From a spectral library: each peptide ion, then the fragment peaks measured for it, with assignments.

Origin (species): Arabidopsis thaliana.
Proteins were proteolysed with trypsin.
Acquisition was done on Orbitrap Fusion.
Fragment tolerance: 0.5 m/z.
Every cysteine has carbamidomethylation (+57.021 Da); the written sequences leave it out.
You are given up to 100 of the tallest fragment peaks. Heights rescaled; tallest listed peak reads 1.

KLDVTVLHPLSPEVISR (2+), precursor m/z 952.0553
1. 997.62 = 1.00 (y9)
2. 1134.57 = 0.86 (y10)
3. 998.63 = 0.77 (y9 iso1)
4. 906.66 = 0.71 (b8)
5. 357.29 = 0.63 (b3)
6. 1433.80 = 0.60
7. 1135.68 = 0.44 (y10 iso1)
8. 587.96 = 0.34
9. 787.22 = 0.34 (y7)
10. 999.59 = 0.32
11. 907.55 = 0.31 (b8 iso1)
12. 1376.75 = 0.31
13. 943.45 = 0.30 (precursor-H2O 2+)
14. 1346.64 = 0.29 (y12)
15. 1048.62 = 0.28
16. 1417.68 = 0.28
17. 774.27 = 0.27 (y14 2+)
18. 244.25 = 0.27
19. 1247.81 = 0.26 (y11)
20. 1448.85 = 0.25
21. 708.40 = 0.25
22. 175.16 = 0.23 (y1)
23. 1364.43 = 0.23
24. 1176.92 = 0.23
25. 597.29 = 0.23
26. 956.92 = 0.22
27. 890.60 = 0.22
28. 878.65 = 0.22
29. 1050.68 = 0.22
30. 1049.61 = 0.21
31. 936.58 = 0.21
32. 691.72 = 0.21
33. 1248.90 = 0.21 (y11 iso1)
34. 694.00 = 0.21
35. 1228.53 = 0.20
36. 561.28 = 0.20
37. 1434.67 = 0.19
38. 442.25 = 0.19
39. 724.99 = 0.19
40. 886.04 = 0.19
41. 243.58 = 0.18
42. 888.34 = 0.18
43. 769.48 = 0.18 (b7)
44. 299.25 = 0.17
45. 358.20 = 0.17 (b3 iso1)
46. 934.82 = 0.17
47. 229.24 = 0.17
48. 861.42 = 0.17
49. 937.77 = 0.17
50. 822.60 = 0.16
51. 935.55 = 0.16
52. 1249.85 = 0.16
53. 1261.86 = 0.16
54. 920.72 = 0.16
55. 1136.74 = 0.16
56. 867.13 = 0.16
57. 855.30 = 0.16
58. 656.41 = 0.16 (b6)
59. 900.56 = 0.16 (y8)
60. 298.15 = 0.15
61. 327.11 = 0.15
62. 1186.72 = 0.15 (b11-NH3)
63. 1262.68 = 0.15
64. 1229.82 = 0.15
65. 709.45 = 0.15
66. 874.03 = 0.15
67. 865.61 = 0.15
68. 1267.34 = 0.15
69. 807.59 = 0.14
70. 214.23 = 0.14 (a2)
71. 658.33 = 0.14
72. 1341.93 = 0.14
73. 1347.97 = 0.14
74. 838.51 = 0.14
75. 1113.74 = 0.14
76. 989.12 = 0.13
77. 147.09 = 0.13
78. 664.70 = 0.13
79. 879.49 = 0.13
80. 1382.73 = 0.13
81. 129.22 = 0.13
82. 1205.74 = 0.13
83. 568.25 = 0.13
84. 182.98 = 0.13
85. 439.35 = 0.13 (b4-NH3)
86. 682.90 = 0.13
87. 467.30 = 0.12
88. 330.15 = 0.12
89. 700.52 = 0.12 (y6)
90. 312.24 = 0.12
91. 1153.84 = 0.12
92. 1091.39 = 0.12
93. 339.18 = 0.12 (b3-H2O)
94. 973.64 = 0.12
95. 555.37 = 0.12
96. 446.51 = 0.12
97. 436.14 = 0.12
98. 593.17 = 0.12
99. 860.37 = 0.12
100. 818.81 = 0.12
Confidence: 99%

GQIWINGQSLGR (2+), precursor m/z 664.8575
1. 1030.62 = 1.00 (y9)
2. 186.13 = 0.99 (b2)
3. 731.40 = 0.93 (y7)
4. 844.44 = 0.89 (y8)
5. 1031.63 = 0.53 (y9 iso1)
6. 617.38 = 0.43 (y6)
7. 1143.62 = 0.41 (y10)
8. 845.42 = 0.39 (y8 iso1)
9. 129.11 = 0.36
10. 732.35 = 0.34 (y7 iso1)
11. 169.12 = 0.32 (b2-NH3)
12. 659.71 = 0.31
13. 299.15 = 0.30 (b3)
14. 300.14 = 0.30
15. 272.12 = 0.28
16. 1144.62 = 0.24 (y10 iso1)
17. 485.33 = 0.23 (b4)
18. 143.19 = 0.23
19. 171.12 = 0.22
20. 740.81 = 0.21
21. 433.62 = 0.21
22. 953.53 = 0.19
23. 697.66 = 0.18
24. 140.94 = 0.17
25. 175.06 = 0.17 (y1)
26. 809.59 = 0.17
27. 120.23 = 0.16
28. 639.65 = 0.16
29. 159.10 = 0.15 (immonium W)
30. 301.20 = 0.14
31. 136.24 = 0.14
32. 939.79 = 0.14
33. 742.08 = 0.14
34. 201.17 = 0.14
35. 654.33 = 0.14
36. 185.21 = 0.13
37. 313.14 = 0.13
38. 486.52 = 0.13
39. 1013.53 = 0.13 (y9-NH3)
40. 882.85 = 0.13
41. 398.26 = 0.12
42. 745.98 = 0.12
43. 1018.49 = 0.12
44. 602.38 = 0.11
45. 653.58 = 0.11
46. 232.20 = 0.11 (y2)
47. 376.27 = 0.11
48. 233.10 = 0.11
49. 837.41 = 0.11
50. 874.05 = 0.11
51. 611.04 = 0.11
52. 748.10 = 0.11
53. 341.20 = 0.11
54. 737.55 = 0.11
55. 258.18 = 0.11
56. 714.35 = 0.11 (y7-NH3)
57. 613.80 = 0.11
58. 414.45 = 0.10
59. 329.38 = 0.10
60. 571.38 = 0.10
61. 432.38 = 0.10 (y4)
62. 1078.88 = 0.10
63. 187.20 = 0.10
64. 772.34 = 0.10
65. 540.07 = 0.10
66. 262.14 = 0.09
67. 601.34 = 0.09
68. 371.24 = 0.09
69. 643.16 = 0.09
70. 327.22 = 0.09 (y3-H2O)
71. 199.21 = 0.09
72. 615.78 = 0.09
73. 827.48 = 0.09 (y8-NH3)
74. 458.25 = 0.09
75. 469.19 = 0.09
76. 254.23 = 0.09
77. 244.21 = 0.09
78. 667.74 = 0.09
79. 634.54 = 0.09
80. 242.37 = 0.09
81. 784.63 = 0.09
82. 713.64 = 0.08
83. 223.13 = 0.08
84. 158.07 = 0.08 (a2 or y1-NH3)
85. 964.23 = 0.08
86. 1100.56 = 0.08
87. 314.52 = 0.08
88. 1220.78 = 0.08
89. 655.64 = 0.08
90. 240.13 = 0.08
91. 790.46 = 0.08
92. 321.99 = 0.08
93. 719.05 = 0.08
94. 696.35 = 0.08
95. 735.52 = 0.08
96. 213.02 = 0.08
97. 523.98 = 0.08
98. 332.37 = 0.07
99. 377.15 = 0.07
100. 411.07 = 0.07
Confidence: 99%

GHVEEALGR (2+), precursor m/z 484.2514
1. 195.07 = 1.00 (b2)
2. 773.39 = 0.66 (y7)
3. 674.38 = 0.52 (y6)
4. 774.39 = 0.31 (y7 iso1)
5. 167.08 = 0.26 (a2)
6. 178.03 = 0.20
7. 466.99 = 0.16
8. 545.40 = 0.16 (y5)
9. 294.16 = 0.16 (b3)
10. 675.35 = 0.15 (y6 iso1)
11. 416.31 = 0.13 (y4)
12. 175.18 = 0.10 (y1)
13. 196.12 = 0.08
14. 455.64 = 0.06
15. 255.14 = 0.06
16. 656.36 = 0.05 (y6-H2O)
17. 129.19 = 0.05
18. 122.09 = 0.05
19. 223.26 = 0.04
20. 546.35 = 0.04 (y5 iso1)
21. 276.15 = 0.04 (b3-H2O)
22. 456.35 = 0.04
23. 237.21 = 0.04
24. 209.01 = 0.04
25. 232.20 = 0.04 (y2)
26. 345.13 = 0.04
27. 158.15 = 0.03 (y1-NH3)
28. 173.15 = 0.03
29. 272.27 = 0.03
30. 215.14 = 0.03 (y2-NH3)
31. 266.24 = 0.03 (a3)
32. 201.20 = 0.03
33. 399.34 = 0.03 (y4-NH3)
34. 150.07 = 0.03
35. 157.26 = 0.02
36. 657.34 = 0.02
37. 251.15 = 0.02
38. 527.39 = 0.02 (y5-H2O)
39. 168.15 = 0.02
40. 466.16 = 0.02
41. 717.40 = 0.02
42. 229.12 = 0.02
43. 213.01 = 0.02
44. 330.23 = 0.02
45. 443.25 = 0.02
46. 174.44 = 0.02
47. 422.41 = 0.02
48. 349.30 = 0.02
49. 430.36 = 0.02
50. 295.18 = 0.02
51. 371.00 = 0.02
52. 328.33 = 0.02 (y3-NH3)
53. 358.10 = 0.02
54. 417.46 = 0.02 (y4 iso1)
55. 448.55 = 0.02
56. 552.29 = 0.02
57. 718.37 = 0.02
58. 775.30 = 0.02
59. 394.00 = 0.02
60. 452.15 = 0.02
61. 684.42 = 0.02
62. 623.04 = 0.02
63. 166.14 = 0.02
64. 528.23 = 0.02
65. 469.98 = 0.02
66. 388.97 = 0.02
67. 183.08 = 0.02
68. 178.97 = 0.02
69. 588.33 = 0.01
70. 296.12 = 0.01
71. 702.14 = 0.01
72. 397.36 = 0.01
73. 830.45 = 0.01
74. 378.95 = 0.01
75. 411.97 = 0.01
76. 831.47 = 0.01
77. 354.94 = 0.01
78. 428.52 = 0.01
79. 151.13 = 0.01
80. 257.24 = 0.01
81. 342.15 = 0.01
82. 395.32 = 0.01
83. 429.34 = 0.01
84. 475.72 = 0.01
85. 388.06 = 0.01
86. 360.05 = 0.01
87. 226.28 = 0.01
88. 454.86 = 0.01
89. 344.47 = 0.01
90. 584.38 = 0.01
91. 227.23 = 0.01
92. 610.80 = 0.01
93. 366.68 = 0.01
94. 676.84 = 0.01
95. 329.38 = 0.01
96. 468.02 = 0.01
97. 639.44 = 0.01
98. 755.40 = 0.01
99. 434.14 = 0.01
100. 323.15 = 0.01
Confidence: 99%